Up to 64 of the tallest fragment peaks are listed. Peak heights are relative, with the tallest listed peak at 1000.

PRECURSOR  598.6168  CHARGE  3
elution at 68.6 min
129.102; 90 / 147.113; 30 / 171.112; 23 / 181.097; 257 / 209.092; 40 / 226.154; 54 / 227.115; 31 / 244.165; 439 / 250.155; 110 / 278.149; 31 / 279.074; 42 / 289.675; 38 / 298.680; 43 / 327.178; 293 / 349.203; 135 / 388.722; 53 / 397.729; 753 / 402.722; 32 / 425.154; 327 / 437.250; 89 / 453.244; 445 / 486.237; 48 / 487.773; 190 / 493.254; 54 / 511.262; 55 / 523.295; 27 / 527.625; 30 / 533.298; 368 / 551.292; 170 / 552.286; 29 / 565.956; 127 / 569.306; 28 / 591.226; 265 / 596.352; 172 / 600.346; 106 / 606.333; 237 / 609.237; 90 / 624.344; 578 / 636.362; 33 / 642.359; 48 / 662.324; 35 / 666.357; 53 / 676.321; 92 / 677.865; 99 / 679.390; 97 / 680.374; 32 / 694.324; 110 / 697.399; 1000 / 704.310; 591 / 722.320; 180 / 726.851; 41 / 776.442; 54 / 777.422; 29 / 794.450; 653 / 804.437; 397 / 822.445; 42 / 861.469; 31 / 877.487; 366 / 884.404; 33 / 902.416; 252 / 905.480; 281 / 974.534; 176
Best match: SRT[Phospho]PSLPT[Phospho]PPAREPK (0.75); or S[Phospho]RTPSLPT[Phospho]PPAREPK (0.25)
Organism: Macaca mulatta; Measured neutral mass: 1792.829 Da
Explained peaks for the leading candidate: [(697.40, "y6"), (397.73, "y7²⁺"), (794.45, "y7"), (704.31, "b6-H2O"), (624.34, "b6-H3PO4"), (244.17, "y2"), (877.49, "y8-H3PO4"), (425.15, "b3"), (327.18, "b3-H3PO4"), (591.23, "b5-H2O"), (902.42, "b8-H3PO4"), (487.77, "y9-H3PO4²⁺"), (722.32, "b6"), (974.53, "y9-H3PO4"), (551.29, "int(PPARE)"), (349.20, "y6²⁺"), (565.96, "prec-H3PO4³⁺"), (694.32, "a6"), (600.35, "y5"), (679.39, "y6-H2O"), (609.24, "b5"), (129.10, "y1-H2O"), (511.26, "b5-H3PO4"), (226.15, "y2-H2O"), (776.44, "y7-H2O"), (388.72, "y7-H2O²⁺"), (279.07, "int(T[Phospho]P)"), (726.85, "b13-H3PO4²⁺"), (662.32, "b12-H3PO4²⁺"), (636.36, "y12-H3PO4²⁺"), (680.37, "y6-NH3"), (227.12, "b2-NH3"), (147.11, "y1"), (777.42, "y7-NH3")]

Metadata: Organisms in this study: Macaca mulatta and Rattus norvegicus. The sample: material: dorsolateral prefrontal cortex; time: 25.3 years of age; age group: aged; extract: heat-stable fraction, TiO2 phosphopeptide enrichment. enzyme=trypsin. Which instrument? Q Exactive.